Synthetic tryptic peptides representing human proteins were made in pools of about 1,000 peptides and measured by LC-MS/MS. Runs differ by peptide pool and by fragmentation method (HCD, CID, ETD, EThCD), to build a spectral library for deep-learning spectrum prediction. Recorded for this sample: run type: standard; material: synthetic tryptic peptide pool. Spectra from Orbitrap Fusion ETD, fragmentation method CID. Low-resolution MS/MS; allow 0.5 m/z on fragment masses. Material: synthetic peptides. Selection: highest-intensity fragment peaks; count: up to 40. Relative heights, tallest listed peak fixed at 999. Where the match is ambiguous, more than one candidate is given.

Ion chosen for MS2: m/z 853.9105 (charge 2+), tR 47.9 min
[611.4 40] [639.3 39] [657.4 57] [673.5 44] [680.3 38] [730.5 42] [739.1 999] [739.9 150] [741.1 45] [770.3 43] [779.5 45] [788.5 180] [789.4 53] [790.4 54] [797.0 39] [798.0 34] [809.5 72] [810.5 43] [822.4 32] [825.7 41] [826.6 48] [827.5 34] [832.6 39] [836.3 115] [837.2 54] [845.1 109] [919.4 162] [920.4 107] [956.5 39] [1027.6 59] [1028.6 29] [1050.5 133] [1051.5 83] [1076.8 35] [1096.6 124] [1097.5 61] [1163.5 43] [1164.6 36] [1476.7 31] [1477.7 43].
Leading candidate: TEPSEIMPHIYNYL 0.90
PTMs: none
Monoisotopic mass: 1705.8022 Da
Explained intensity: 59%
Bonds covered: 5 of 13
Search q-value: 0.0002
Neutral mass: 1705.806 Da
Specificity: one end was not made by the enzyme
Labelled peaks:
639.3  b6-H2O+
657.4  b6+
739.1  y12++
770.3  b7-H2O+
788.5  b7+ or b13++
822.4  y6+
845.1  prec-H2O++
919.4  y7+
920.4  y7+ isotope
1050.5  y8+
1051.5  y8+ isotope
1163.5  y9+
1164.6  y9+ isotope
1476.7  y12+